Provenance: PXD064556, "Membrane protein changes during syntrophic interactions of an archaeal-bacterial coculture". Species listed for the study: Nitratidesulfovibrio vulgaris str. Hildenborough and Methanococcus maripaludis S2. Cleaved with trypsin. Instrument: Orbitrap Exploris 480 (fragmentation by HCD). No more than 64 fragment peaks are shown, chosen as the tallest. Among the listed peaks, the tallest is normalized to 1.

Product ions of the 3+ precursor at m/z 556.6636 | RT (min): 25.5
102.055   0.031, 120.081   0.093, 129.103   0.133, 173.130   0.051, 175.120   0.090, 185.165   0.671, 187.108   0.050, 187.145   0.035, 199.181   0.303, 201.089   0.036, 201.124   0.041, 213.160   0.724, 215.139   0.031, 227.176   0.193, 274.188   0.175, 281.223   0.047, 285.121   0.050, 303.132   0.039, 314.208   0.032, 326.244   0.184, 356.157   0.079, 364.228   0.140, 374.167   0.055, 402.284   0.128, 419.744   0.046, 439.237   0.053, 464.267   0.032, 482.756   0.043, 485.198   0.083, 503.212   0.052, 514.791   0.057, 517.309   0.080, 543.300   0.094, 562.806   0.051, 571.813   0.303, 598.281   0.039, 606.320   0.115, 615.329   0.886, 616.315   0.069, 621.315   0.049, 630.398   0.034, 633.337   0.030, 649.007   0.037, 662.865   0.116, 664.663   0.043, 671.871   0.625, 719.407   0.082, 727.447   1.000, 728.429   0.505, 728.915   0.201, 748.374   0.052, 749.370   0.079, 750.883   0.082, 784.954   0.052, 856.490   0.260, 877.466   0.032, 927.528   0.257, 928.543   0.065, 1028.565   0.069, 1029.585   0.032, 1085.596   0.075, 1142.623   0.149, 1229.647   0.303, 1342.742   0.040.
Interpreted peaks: y1 +R (175.120), y2 +V (274.188), y3 +K (402.284), y4 +D (517.309), y5 +I (630.398), y6 +P (727.447), y6^2+ (364.228), y7 +E (856.490), y8 +A (927.528), y8^2+ (464.267), y9 +T (1028.565), y9^2+ (514.791), y10 +G (1085.596), y10^2+ (543.300), y11 +G (1142.623), y11^2+ (571.813), y12 +S (1229.647), y12^2+ (615.329), y13 +L (1342.742), y13^2+ (671.871), y15^2+ +LI (784.954), b2 +VL (213.160), b3 +I (326.244), y7-18^2+ (419.744), y11-18^2+ (562.806), y12-18^2+ (606.320), y13-18^2+ (662.865), y14-18^2+ (719.407), a2 (185.165), internal LS-28 (173.130), internal LI-28 (199.181), internal AE (201.089), internal LS (201.124), internal LI (227.176), internal SGGT (303.132), internal ILS (314.208), immonium E (102.055)
Top candidate: VLILSGGTAEPIDKVR, 0.75; alternatively VLILSGGTAEPLDKVR, 0.25
The sequence fits with Ile and with Leu.
Neutral mass: 1666.969 Da